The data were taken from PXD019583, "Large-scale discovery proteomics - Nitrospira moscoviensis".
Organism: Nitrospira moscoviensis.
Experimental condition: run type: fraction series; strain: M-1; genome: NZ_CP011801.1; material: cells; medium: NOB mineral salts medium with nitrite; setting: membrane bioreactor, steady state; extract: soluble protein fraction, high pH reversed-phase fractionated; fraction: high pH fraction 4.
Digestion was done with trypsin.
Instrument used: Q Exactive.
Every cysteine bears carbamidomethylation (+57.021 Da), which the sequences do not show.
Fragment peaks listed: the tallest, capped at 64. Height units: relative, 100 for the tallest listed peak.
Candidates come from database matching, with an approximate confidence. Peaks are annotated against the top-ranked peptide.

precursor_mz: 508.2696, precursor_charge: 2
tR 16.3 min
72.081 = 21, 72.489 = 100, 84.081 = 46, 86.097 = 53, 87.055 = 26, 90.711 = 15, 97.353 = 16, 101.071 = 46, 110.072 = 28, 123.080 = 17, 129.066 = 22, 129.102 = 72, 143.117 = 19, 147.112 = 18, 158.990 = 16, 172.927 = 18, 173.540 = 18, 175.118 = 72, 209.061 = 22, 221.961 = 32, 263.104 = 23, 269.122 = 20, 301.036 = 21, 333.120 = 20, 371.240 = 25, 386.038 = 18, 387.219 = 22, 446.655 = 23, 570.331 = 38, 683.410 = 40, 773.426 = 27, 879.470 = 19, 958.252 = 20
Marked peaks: immonium V = 72.081, immonium L/I = 86.097, immonium Q = 101.071, y1 = 175.118, b3-CH4SO = 269.122, b3 = 333.120, y3 = 371.240, y5 = 570.331, y6 = 683.410
Peptide: M[Oxidation]GQLAQPVR
P(correct): 99%
PTMs: oxidation on M1
Formula: C42H74N14O13S
Precursor mass error: -3.3 ppm
Share of listed intensity explained: 34%
Backbone bonds with an ion: 4 of 8
Organism: Nitrospira moscoviensis
Measured neutral mass: 1014.525 Da
Order taken from the database: M1-Q3, A5-Q6, P7-V8